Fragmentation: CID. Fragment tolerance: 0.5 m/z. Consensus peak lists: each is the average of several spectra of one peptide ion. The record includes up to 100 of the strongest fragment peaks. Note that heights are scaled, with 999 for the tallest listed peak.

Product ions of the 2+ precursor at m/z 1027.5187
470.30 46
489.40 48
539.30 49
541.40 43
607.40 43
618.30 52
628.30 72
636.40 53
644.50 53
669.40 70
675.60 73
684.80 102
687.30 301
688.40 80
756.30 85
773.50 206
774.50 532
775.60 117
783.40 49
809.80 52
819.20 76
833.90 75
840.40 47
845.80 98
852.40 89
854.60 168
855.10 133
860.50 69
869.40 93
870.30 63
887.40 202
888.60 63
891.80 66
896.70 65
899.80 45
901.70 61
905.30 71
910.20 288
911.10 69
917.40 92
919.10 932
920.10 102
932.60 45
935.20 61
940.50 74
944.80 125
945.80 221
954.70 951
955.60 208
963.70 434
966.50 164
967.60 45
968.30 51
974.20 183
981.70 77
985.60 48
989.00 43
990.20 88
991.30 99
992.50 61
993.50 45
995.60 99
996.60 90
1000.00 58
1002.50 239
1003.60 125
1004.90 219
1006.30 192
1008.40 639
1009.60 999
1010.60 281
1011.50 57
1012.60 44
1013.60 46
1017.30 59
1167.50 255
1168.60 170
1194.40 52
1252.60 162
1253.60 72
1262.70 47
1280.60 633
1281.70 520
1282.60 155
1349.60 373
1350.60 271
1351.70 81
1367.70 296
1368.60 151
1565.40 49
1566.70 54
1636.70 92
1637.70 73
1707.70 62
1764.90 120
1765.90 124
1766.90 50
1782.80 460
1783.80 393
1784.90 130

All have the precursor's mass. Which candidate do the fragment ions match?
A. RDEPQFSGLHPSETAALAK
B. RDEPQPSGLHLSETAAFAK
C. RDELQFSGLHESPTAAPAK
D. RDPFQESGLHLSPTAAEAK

RDPFQESGLHLSPTAAEAK, option D.

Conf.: very high
Ions assigned: y5 = 489.40 | y7 = 687.30 | y8 = 774.50 | y9 = 887.40 | y17 = 1782.80 | b6 = 773.50 | b7 = 860.50 | b8 = 917.40 | b10 = 1167.50 | b11 = 1280.60 | b12 = 1367.70 | b15 = 1636.70 | b16 = 1707.70 | b16++ = 854.60 | b17++ = 919.10 | b18++ = 954.70 | y7-H2O = 669.40 | y9-H2O = 869.40 | y17-H2O = 1764.90 | b6-NH3 = 756.30 | b11-H2O = 1262.70 | b12-H2O = 1349.60 | a9 = 1002.50 | a11 = 1252.60 | y7 isotope = 688.40 | y8 isotope = 775.60 | y9-H2O isotope = 870.30 | y9 isotope = 888.60 | b10 isotope = 1168.60 | b12 isotope = 1368.60 | b15 isotope = 1637.70 | y17-H2O isotope = 1765.90 | y17 isotope = 1783.80